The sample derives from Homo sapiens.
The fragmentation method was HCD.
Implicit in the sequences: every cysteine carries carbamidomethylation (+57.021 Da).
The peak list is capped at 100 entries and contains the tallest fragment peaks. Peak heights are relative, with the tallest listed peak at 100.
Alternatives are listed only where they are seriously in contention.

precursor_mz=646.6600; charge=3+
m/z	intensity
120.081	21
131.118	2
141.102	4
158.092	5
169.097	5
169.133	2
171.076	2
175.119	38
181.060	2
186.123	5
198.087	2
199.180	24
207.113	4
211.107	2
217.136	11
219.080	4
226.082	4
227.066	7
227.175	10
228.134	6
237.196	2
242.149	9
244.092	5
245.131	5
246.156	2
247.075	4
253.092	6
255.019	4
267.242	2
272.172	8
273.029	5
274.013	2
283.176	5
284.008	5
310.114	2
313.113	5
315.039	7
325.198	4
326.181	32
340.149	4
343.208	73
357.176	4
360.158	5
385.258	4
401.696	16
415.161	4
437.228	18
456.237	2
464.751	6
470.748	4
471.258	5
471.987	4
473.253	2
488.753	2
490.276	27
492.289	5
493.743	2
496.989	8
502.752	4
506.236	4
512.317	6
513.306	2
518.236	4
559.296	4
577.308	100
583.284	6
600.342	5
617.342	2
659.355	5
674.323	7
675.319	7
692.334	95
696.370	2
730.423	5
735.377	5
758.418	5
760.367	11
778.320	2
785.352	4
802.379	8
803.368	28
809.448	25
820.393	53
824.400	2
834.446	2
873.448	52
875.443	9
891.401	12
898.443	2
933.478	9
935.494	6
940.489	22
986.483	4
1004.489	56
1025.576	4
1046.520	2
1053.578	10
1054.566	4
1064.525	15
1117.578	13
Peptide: DLRKM[Oxidation]VDMLQDSFPAR
Reliability: moderate, 70%
Alternative assignments: DLRKMVDM[Oxidation]LQDSFPAR (very low, 20%)
Species: Homo sapiens; Precursor neutral mass: 1936.958 Da
Identified fragments (best match):
175.119	y1
246.156	y2
343.208	y3
490.276	y4
577.308	y5
692.334	y6
820.393	y7
933.478	y8
1064.525	y9
158.092	y1-NH3
325.198	y3-H2O
326.181	y3-NH3
473.253	y4-NH3
559.296	y5-H2O
674.323	y6-H2O
802.379	y7-H2O
803.368	y7-NH3
401.696	y7-H2O²⁺
211.107	b2-H2O
1054.566	b9-CH4SO
141.102	PA-CO internal
169.097	PA internal
217.136	ML-CO internal
219.080	DM-CO internal
242.149	LQ internal
244.092	QD internal
245.131	ML internal
247.075	DM internal
357.176	LQD internal
360.158	DML internal
120.081	imm F